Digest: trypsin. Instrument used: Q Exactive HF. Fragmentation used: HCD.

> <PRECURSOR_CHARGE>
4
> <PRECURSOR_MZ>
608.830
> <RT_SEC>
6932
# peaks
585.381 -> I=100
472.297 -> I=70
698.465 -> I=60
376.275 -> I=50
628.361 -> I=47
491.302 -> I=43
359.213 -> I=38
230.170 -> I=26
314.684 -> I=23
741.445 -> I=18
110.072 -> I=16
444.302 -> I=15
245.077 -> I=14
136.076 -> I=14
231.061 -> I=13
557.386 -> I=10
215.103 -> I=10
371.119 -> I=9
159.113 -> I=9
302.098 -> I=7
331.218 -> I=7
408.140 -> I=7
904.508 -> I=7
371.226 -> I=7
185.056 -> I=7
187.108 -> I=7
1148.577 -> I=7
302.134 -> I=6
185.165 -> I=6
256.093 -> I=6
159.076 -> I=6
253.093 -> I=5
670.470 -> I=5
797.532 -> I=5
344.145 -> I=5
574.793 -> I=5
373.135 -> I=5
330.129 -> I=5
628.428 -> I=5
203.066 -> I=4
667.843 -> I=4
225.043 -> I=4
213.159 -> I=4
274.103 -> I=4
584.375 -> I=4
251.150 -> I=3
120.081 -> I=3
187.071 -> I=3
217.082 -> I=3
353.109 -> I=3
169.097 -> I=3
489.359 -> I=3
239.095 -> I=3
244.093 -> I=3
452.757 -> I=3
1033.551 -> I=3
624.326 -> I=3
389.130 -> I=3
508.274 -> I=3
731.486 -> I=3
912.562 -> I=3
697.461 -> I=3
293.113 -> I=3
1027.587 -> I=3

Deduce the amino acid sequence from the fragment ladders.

With m/z 608.830 and charge 4+, the precursor has a neutral mass of 2431.291 Da.

Stepping through the y ions from the C-terminus, beginning from water plus a proton (19.018):
y1 376.275: +357.257 = K(+229.16)
y2 491.302: +115.027 = D
y3 628.361: +137.059 = H
y4 741.445: +113.084 = L/I
y5 904.508: +163.063 = Y
y6 1033.551: +129.043 = E
y7 1148.577: +115.026 = D
Going from the last y ion to the whole peptide (MH+): 1283.72 = a gap that this step does not resolve

b ladder, starting at 1.007 for a proton, read from the N-terminus:
b1 359.213: +358.206 = E with the terminal +229.16
b2 472.297: +113.084 = L/I
b3 585.381: +113.084 = L/I
b4 698.465: +113.084 = L/I
b5 797.532: +99.067 = V
b6 912.562: +115.030 = D
b7 1027.587: +115.025 = D

Across the two ladders, b 1027.587 to the complement of y 1148.577: 257.14 = possibly R + T (order not shown)

Reading, N- to C-terminus: (tmt)-ELLLVDD[257.14]DEYLHDK(tmt) (unresolved stretches are given as masses). L is written for L/I.

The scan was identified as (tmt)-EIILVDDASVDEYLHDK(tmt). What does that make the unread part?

- ASV: calculated 257.138, observed 257.14
Calculated mass 2431.289 Da; observed 2431.291 Da.

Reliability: 99%
Peak labels: 110.072 -> Imm-H; 136.076 -> Imm-Y; 159.076 -> internal-AS; 159.113 -> internal-SV-CO; 169.097 -> internal-SV-H2O; 185.165 -> internal-LV-CO; 187.071 -> internal-DA; 187.108 -> internal-SV; 203.066 -> internal-DD-CO; 213.159 -> internal-LV; 215.103 -> internal-VD; 217.082 -> internal-DE-CO; 230.170 -> tag ion; 231.061 -> internal-DD; 245.077 -> internal-DE; 251.150 -> internal-LH; 253.093 -> internal-HD; 256.093 -> internal-DAS-H2O; 274.103 -> internal-DAS; 293.113 -> internal-EY; 302.098 -> internal-DDA; 302.134 -> internal-SVD; 314.684 -> y3++; 330.129 -> internal-VDD; 331.218 -> a1; 344.145 -> internal-VDE; 359.213 -> b1; 371.226 -> y4++; 376.275 -> y1; 389.130 -> internal-DDAS; 408.140 -> internal-DEY; 444.302 -> a2; 452.757 -> y5++; 472.297 -> b2; 491.302 -> y2; 508.274 -> y6-H2O++; 557.386 -> a3; 574.793 -> y7++; 585.381 -> b3; 624.326 -> y8++; 628.361 -> y3; 667.843 -> y9++; 670.470 -> a4; 698.465 -> b4; 741.445 -> y4; 797.532 -> b5; 904.508 -> y5; 912.562 -> b6; 1027.587 -> b7; 1033.551 -> y6; 1148.577 -> y7